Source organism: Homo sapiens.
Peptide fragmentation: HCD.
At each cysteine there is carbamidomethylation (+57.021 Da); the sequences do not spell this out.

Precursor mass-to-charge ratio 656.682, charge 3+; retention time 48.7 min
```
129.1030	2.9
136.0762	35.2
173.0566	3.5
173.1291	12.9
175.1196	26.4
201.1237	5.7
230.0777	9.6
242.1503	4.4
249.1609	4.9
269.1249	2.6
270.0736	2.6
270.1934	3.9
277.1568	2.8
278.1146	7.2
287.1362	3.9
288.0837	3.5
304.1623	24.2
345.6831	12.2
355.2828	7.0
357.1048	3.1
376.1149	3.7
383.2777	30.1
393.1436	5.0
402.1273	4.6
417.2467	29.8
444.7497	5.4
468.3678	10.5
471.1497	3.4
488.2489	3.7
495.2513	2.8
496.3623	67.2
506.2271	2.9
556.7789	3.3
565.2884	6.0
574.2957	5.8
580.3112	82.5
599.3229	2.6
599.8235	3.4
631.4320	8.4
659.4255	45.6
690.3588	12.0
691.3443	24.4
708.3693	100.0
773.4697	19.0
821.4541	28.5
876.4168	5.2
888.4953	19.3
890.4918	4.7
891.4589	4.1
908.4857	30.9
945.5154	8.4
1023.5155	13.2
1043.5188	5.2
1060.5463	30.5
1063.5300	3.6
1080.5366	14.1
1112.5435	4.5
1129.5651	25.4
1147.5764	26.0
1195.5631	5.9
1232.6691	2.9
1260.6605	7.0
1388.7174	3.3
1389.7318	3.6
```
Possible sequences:
* RLILYNDGDSLQYIER (confidence 99%)
PTMs: none
Calculated monoisotopic mass: 1967.0112 Da
Share of listed intensity explained: 94%
Bond coverage: 14 of 15
Species: Homo sapiens
Neutral mass: 1967.024 Da
Ion assignments:
* 175.1196 = y1 +R
* 304.1623 = y2 +E
* 417.2467 = y3 +I
* 580.3112 = y4 +Y
* 708.3693 = y5 +Q
* 821.4541 = y6 +L
* 908.4857 = y7 +S
* 1023.5155 = y8 +D
* 1080.5366 = y9 +G
* 1195.5631 = y10 +D
* 270.1934 = b2 +RL
* 383.2777 = b3 +I
* 496.3623 = b4 +L
* 659.4255 = b5 +Y
* 773.4697 = b6 +N
* 888.4953 = b7 +D
* 444.7497 = b7++
* 945.5154 = b8 +G
* 1060.5463 = b9 +D
* 1147.5764 = b10 +S
* 574.2957 = b10++
* 1260.6605 = b11 +L
* 1388.7174 = b12 +Q
* 287.1362 = y2-NH3
* 690.3588 = y5-H2O
* 691.3443 = y5-NH3
* 345.6831 = y5-H2O++
* 891.4589 = y7-NH3
* 1043.5188 = b9-NH3
* 1129.5651 = b10-H2O
* 565.2884 = b10-H2O++
* 355.2828 = a3
* 468.3678 = a4
* 631.4320 = a5
* 1232.6691 = a11
* 173.0566 = int. DG
* 173.1291 = int. SL-CO
* 201.1237 = int. SL
* 230.0777 = int. ND
* 242.1503 = int. LQ
* 249.1609 = int. LY-CO
* 277.1568 = int. LY
* 278.1146 = int. YN
* 288.0837 = int. DGD
* 393.1436 = int. YND
* 402.1273 = int. NDGD
* 506.2271 = int. LYND
* 136.0762 = imm(Y)
* 1389.7318 = b12 13C